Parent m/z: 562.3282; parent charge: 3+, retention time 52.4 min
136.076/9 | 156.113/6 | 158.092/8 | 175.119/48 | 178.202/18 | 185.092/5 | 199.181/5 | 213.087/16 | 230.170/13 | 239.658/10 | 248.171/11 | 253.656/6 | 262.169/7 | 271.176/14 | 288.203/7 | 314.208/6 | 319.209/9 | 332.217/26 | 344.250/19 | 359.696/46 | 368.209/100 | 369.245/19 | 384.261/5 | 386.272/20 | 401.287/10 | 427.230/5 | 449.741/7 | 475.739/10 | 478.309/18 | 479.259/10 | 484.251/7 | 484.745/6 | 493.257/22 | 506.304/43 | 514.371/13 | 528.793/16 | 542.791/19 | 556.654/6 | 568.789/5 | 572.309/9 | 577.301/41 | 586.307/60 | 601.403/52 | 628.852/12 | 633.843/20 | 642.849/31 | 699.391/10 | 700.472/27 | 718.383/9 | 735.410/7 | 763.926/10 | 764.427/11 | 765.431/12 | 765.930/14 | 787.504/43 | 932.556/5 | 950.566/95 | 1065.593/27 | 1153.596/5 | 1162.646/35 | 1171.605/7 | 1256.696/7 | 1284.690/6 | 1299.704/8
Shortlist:
  [+229.1629]-RHPDYSVSLLLR (99%)
Elemental formula: C73[13C]4H126N21[15N]O20
Share of listed intensity explained: 79%
Backbone bonds with an ion: 11 of 11
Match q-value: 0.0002
From protein: Albumin (Alb, P07724)
Taxon: Mus musculus
Neutral mass: 1683.963 Da
Stretches of unproven order: none
Identified fragments:
b4 2+	368.21
y8	950.57
b8 2+	586.31
y5	601.40
y1	175.12
b4-NH3 2+	359.70
y7	787.50
b2-NH3	506.30
b8-H2O 2+	577.30
y10	1162.65
b9 2+	642.85
y9	1065.59
y6	700.47
b6 2+	493.26
b9-H2O 2+	633.84
b1	386.27
b7 2+	542.79
internal PD	213.09
y2-NH3	271.18
tag ion	230.17
y4	514.37
y3	401.29
b10 2+	699.39
imm(Y)	136.08
b4-NH3	718.38
y1-NH3	158.09
y11	1299.70
b2 2+	262.17
y2	288.20
b8	1171.61
b4	735.41
b6-H2O 2+	484.25
b5 2+	449.74
a9	1256.70
b6-NH3 2+	484.75
b9	1284.69
internal SLL	314.21
prec-NH3 3+	556.65
b2-NH3 2+	253.66
y8-H2O	932.56
b8-H2O	1153.60
y3-NH3	384.26
internal PD-CO	185.09

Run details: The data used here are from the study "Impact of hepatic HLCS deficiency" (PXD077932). The material is from Mus musculus. Conditions of this sample: run type: fraction series; material: liver; genotype: Hlcs floxed; time: 24 h fasted; tmt mix: eGFP-injected control and iCre-injected Hlcs liver knockout; fraction: 4. Peptides were produced with trypsin as the protease. The mass spectrometer used was Orbitrap Fusion Lumos, with HCD as the fragmentation method.